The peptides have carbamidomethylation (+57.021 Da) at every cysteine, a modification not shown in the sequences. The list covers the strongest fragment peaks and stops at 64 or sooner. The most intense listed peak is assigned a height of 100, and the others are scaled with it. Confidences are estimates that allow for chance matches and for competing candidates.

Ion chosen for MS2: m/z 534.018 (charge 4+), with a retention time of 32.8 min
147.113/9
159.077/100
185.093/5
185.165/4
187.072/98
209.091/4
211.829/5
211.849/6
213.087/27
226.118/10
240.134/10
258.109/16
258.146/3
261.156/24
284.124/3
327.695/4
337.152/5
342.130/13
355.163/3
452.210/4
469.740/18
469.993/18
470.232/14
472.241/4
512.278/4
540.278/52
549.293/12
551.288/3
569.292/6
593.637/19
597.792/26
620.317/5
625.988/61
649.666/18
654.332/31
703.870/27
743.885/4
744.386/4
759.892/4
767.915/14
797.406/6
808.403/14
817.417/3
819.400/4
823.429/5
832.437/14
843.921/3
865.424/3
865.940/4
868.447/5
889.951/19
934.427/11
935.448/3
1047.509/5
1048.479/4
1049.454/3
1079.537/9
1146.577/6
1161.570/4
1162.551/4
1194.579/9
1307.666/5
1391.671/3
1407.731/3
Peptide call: DAAPDEKVLDSGFREIENK (0.99)
Molecular formula: C91H145N25O34; Theoretical neutral mass: 2132.0386 Da; Bonds covered: 11 of 18; Protein match: Polymeric immunoglobulin receptor (PIGR, P01833); Residues: 579-597; Protein's organism: Homo sapiens; Measured neutral mass: 2132.043 Da
Explained peaks: 147.113 -> y1, 159.077 -> a2, 185.093 -> internal PD-CO, 187.072 -> b2, 213.087 -> internal PD, 240.134 -> internal AAP, 258.109 -> b3, 258.146 -> internal EK, 261.156 -> y2, 284.124 -> internal APD, 337.152 -> b4-H2O, 342.130 -> internal PDE, 355.163 -> b4, 469.740 -> y16⁴⁺, 469.993 -> y16⁴⁺ 13C, 472.241 -> internal DEKV, 512.278 -> y13³⁺, 540.278 -> y9²⁺, 569.292 -> internal PDEKV, 593.637 -> y15³⁺, 597.792 -> y10²⁺, 625.988 -> y16³⁺, 649.666 -> y17³⁺, 654.332 -> y11²⁺, 703.870 -> y12²⁺, 767.915 -> y13²⁺, 823.429 -> y14-H2O²⁺, 832.437 -> y14²⁺, 889.951 -> y15²⁺, 1194.579 -> y10, 1307.666 -> y11

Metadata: Sample organism: Homo sapiens. Sample details: material: breast milk. The experiment used HCD for fragmentation.